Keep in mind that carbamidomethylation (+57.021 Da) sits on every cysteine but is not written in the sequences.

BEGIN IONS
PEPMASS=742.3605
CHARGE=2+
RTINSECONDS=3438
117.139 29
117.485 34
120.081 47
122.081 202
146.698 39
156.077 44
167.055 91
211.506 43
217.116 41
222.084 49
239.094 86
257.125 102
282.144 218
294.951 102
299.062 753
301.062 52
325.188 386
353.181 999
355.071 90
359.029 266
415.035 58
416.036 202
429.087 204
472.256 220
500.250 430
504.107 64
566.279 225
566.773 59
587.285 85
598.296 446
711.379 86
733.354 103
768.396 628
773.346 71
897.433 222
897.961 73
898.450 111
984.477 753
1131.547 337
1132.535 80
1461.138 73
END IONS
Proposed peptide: (-17.03)-QIGAFSEGINNLTH (prob. 0.99)
Calculated monoisotopic mass: 1482.7103 Da
Error: -2.6 ppm
Explained intensity: 66%
Matched peaks: Imm-F at 120.081; y1 at 156.077; y2 at 257.125; b3 at 282.144; a4 at 325.188; b4 at 353.181; a5 at 472.256; b5 at 500.250; y10++ at 566.279; b6 at 587.285; y5 at 598.296; y6 at 711.379; precursor-H2O++ at 733.354; y7 at 768.396; b8 at 773.346; y8 at 897.433; y9 at 984.477; y10 at 1131.547

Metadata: Sampled organism(s): Homo sapiens. Fragmentation mode: HCD.